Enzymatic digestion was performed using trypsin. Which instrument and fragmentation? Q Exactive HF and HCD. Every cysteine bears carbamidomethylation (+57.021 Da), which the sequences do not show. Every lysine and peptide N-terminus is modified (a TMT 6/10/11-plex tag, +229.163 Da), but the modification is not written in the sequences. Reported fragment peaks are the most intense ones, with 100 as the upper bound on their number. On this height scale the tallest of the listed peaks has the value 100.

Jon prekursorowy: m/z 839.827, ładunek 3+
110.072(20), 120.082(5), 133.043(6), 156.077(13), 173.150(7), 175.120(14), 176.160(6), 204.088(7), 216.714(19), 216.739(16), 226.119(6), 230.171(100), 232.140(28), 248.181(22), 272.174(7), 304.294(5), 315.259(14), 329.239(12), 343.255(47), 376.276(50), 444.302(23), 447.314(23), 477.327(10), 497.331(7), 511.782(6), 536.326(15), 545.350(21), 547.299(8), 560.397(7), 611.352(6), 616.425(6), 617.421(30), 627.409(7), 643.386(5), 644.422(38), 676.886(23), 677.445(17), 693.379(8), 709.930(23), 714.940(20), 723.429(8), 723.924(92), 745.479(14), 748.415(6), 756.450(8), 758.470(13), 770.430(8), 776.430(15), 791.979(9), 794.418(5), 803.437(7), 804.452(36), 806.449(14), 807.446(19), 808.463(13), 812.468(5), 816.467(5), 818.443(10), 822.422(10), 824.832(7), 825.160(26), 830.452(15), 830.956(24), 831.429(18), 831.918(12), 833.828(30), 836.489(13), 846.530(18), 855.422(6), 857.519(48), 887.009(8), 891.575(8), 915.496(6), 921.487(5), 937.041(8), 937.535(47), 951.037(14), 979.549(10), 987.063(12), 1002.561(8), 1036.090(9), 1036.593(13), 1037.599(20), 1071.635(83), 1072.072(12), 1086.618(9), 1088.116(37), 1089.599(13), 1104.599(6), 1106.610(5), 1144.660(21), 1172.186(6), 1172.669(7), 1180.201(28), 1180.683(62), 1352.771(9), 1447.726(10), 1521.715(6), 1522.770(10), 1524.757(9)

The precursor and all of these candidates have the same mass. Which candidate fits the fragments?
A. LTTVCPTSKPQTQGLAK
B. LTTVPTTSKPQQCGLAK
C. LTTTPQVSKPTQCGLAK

Answer: A
Match counts for b and y ions: 28 for A, 15 for B and 14 for C.

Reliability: near certain
Ion assignments: 376.276 [y1], 447.314 [y2], 560.397 [y3], 617.421 [y4], 745.479 [y5], 846.530 [y6], 1071.635 [y8], 536.326 [y8++], 714.940 [y9++], 758.470 [y10++], 857.519 [y12++], 937.535 [y13++], 987.063 [y14++], 1037.599 [y15++], 1088.116 [y16++], 343.255 [b1], 444.302 [b2], 545.350 [b3], 644.422 [b4], 804.452 [b5], 1002.561 [b7], 1089.599 [b8], 723.924 [b9++], 836.489 [b11++], 887.009 [b12++], 951.037 [b13++], 979.549 [b14++], 1036.090 [b15++], 315.259 [a1], 616.425 [a4], 833.828 [precursor-H2O+++], 226.119 [internal-PQ], 133.043 [imm(C(cam))], 230.171 [whole tag], 1036.593 [b15++ 13C]